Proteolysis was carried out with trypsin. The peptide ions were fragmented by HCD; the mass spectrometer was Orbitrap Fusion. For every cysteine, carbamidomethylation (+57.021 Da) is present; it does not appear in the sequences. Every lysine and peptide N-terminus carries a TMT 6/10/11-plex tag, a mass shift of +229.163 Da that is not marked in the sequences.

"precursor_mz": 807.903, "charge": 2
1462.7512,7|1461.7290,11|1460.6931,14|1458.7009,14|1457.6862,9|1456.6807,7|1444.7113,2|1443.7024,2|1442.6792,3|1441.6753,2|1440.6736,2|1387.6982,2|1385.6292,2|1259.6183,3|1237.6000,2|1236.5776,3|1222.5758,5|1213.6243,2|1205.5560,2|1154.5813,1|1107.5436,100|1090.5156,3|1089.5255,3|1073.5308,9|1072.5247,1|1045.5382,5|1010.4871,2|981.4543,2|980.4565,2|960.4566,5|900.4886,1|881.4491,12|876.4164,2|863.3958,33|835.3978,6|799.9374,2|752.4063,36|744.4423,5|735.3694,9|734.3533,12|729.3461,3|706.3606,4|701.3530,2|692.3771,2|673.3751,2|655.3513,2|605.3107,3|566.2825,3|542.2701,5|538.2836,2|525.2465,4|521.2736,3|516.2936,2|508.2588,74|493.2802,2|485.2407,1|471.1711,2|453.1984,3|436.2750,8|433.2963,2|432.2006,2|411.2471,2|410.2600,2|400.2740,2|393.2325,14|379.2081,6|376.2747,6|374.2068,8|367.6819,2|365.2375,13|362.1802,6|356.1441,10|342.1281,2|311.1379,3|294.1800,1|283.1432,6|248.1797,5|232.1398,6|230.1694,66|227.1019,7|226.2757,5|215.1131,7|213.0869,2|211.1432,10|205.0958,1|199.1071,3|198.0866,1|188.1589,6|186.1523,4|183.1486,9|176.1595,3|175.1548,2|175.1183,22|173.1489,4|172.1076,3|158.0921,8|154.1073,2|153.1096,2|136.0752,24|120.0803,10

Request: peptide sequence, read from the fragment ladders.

A precursor at m/z 807.903 with charge 2+ means a neutral mass of 1613.791 Da.

From a start of water plus a proton (19.018), the y ions read from the C-terminal end:
y1 175.1183: +156.1005 = R
y2 232.1398: +57.0215 = G
y3 379.2081: +147.0683 = F
y4 542.2701: +163.0620 = Y
y5 655.3513: +113.0812 = L/I
y6 752.4063: +97.0550 = P
y7 881.4491: +129.0428 = E
y8 1010.4871: +129.0380 = E
y9 1107.5436: +97.0565 = P
y10 1222.5758: +115.0322 = D
MH+ minus the last y ion: 392.22 = Y with the terminal +229.16

The b series is read from the N-terminus and starts from a proton (1.007):
b1 393.2325: +392.2252 = Y with the terminal +229.16
b2 508.2588: +115.0263 = D
b3 605.3107: +97.0519 = P
b4 734.3533: +129.0426 = E
b5 863.3958: +129.0425 = E
b6 960.4566: +97.0608 = P
b7 1073.5308: +113.0742 = L/I
b? 1440.6736: +367.1428 = a gap (residues unknown)
Gap between the last b ion and the whole peptide (MH+, less water): 156.11 = R

The peptide assignment is YDPEEPIYFGR, for which the calculated mass is 1613.793 Da. The masses do not tell L from I, so that choice is not read from the ladders.

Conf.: 0.99
Peak labels: 175.1183 is y1+, 232.1398 is y2+, 379.2081 is y3+, 542.2701 is y4+, 655.3513 is y5+, 752.4063 is y6+, 881.4491 is y7+, 1010.4871 is y8+, 1107.5436 is y9+, 1222.5758 is y10+, 393.2325 is b1+, 508.2588 is b2+, 605.3107 is b3+, 734.3533 is b4+, 863.3958 is b5+, 960.4566 is b6+, 1073.5308 is b7+, 1440.6736 is b10+, 158.0921 is y1-NH3+, 215.1131 is y2-NH3+, 362.1802 is y3-NH3+, 525.2465 is y4-NH3+, 1089.5255 is y9-H2O+, 1090.5156 is y9-NH3+, 365.2375 is a1+, 706.3606 is a4+, 835.3978 is a5+, 1045.5382 is a7+, 183.1486 is internal PI-CO, 199.1071 is internal PE-CO, 205.0958 is internal FG, 211.1432 is internal PI, 213.0869 is internal DP, 227.1019 is internal PE, 283.1432 is internal YF-CO, 311.1379 is internal YF, 342.1281 is internal DPE, 356.1441 is internal PEE, 374.2068 is internal PIY, 453.1984 is internal PEEP, 471.1711 is internal DPEE, 521.2736 is internal PIYF, 566.2825 is internal PEEPI, 729.3461 is internal PEEPIY, 120.0803 is immonium F, 136.0752 is immonium Y, 230.1694 is intact tag, 1441.6753 is b10+ M+1, 1442.6792 is b10+ M+2